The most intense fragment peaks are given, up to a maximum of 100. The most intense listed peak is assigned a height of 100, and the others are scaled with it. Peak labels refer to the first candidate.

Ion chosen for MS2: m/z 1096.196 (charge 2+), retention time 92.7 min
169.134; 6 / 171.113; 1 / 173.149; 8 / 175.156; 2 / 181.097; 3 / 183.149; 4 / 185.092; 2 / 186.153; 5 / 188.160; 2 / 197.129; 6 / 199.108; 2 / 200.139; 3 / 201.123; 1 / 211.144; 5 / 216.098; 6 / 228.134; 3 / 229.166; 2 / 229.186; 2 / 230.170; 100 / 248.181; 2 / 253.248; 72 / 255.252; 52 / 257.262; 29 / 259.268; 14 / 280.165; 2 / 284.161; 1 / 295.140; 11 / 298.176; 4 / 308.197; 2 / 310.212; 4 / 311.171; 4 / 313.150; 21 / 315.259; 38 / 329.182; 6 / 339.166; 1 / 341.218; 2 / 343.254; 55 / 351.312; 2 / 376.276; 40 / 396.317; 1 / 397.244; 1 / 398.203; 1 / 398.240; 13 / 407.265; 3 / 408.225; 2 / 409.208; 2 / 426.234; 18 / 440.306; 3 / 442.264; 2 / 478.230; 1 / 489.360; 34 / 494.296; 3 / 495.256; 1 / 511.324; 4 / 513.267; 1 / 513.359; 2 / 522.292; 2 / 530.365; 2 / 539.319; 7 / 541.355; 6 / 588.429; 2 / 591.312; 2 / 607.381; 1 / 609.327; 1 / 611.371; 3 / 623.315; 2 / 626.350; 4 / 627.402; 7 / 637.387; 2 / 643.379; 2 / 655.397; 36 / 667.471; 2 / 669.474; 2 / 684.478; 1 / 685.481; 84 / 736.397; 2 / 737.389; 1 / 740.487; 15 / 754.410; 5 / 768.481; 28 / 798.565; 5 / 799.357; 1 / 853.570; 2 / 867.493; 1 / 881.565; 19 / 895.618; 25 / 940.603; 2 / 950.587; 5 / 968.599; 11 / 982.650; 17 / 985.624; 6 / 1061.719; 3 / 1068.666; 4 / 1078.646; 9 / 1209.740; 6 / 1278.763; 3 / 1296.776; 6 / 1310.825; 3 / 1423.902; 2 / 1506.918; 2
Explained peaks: 376.28 -> y1 +K(tmt), 489.36 -> y2 +L, 588.43 -> y3 +V, 685.48 -> y4 +P, 798.57 -> y5 +L, 895.62 -> y6 +P, 982.65 -> y7 +S, 1310.83 -> y10 +SQI, 1423.90 -> y11 +L, 343.25 -> b1 +(tmt)-L, 440.31 -> b2 +P, 541.36 -> b3 +T, 655.40 -> b4 +N, 768.48 -> b5 +I, 881.57 -> b6 +L, 968.60 -> b7 +S, 1209.74 -> b9 +QI, 1296.78 -> b10 +S, 1506.92 -> b12 +PL, 667.47 -> y4-H2O, 637.39 -> b4-H2O, 950.59 -> b7-H2O, 1078.65 -> b8-H2O, 1278.76 -> b10-H2O, 315.26 -> a1, 513.36 -> a3, 627.40 -> a4, 740.49 -> a5, 853.57 -> a6, 940.60 -> a7, 169.13 -> internal-PV-CO, 171.11 -> internal-PT-CO, 181.10 -> internal-PT-H2O, 183.15 -> internal-PL-CO, 185.09 -> internal-SP, 197.13 -> internal-PV, 199.11 -> internal-PT, 200.14 -> internal-NI-CO, 201.12 -> internal-LS, 211.14 -> internal-PL, 216.10 -> internal-TN, 228.13 -> internal-NI, 280.17 -> internal-ISP-H2O, 295.14 -> internal-PTN-H2O, 298.18 -> internal-ISP, 308.20 -> internal-PLP, 310.21 -> internal-LPV, 311.17 -> internal-TNI-H2O, 313.15 -> internal-PTN, 329.18 -> internal-TNI, 341.22 -> internal-NIL, 407.27 -> internal-PLPV, 426.23 -> internal-PTNI, 442.26 -> internal-TNIL, 539.32 -> internal-PTNIL, 626.35 -> internal-PTNILS, 230.17 -> cleaved tag
Possible sequences:
#1 (tmt)-LPTNILSQISPLPVLK(tmt), 99%
Modifications: a TMT 6/10/11-plex tag on the N-terminus and a TMT 6/10/11-plex tag on K16
Theoretical neutral mass: 2190.3757 Da
Cleavages seen: 14 of 15
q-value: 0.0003
Observed mass: 2190.377 Da
Order not shown by the fragments: Q8-I9

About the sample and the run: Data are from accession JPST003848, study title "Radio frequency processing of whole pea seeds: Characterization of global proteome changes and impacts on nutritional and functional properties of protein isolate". Taxon: Lathyrus oleraceus subsp. oleraceus. Sample details: material: seed protein isolate. Cleaved with trypsin. These spectra were measured on Q Exactive.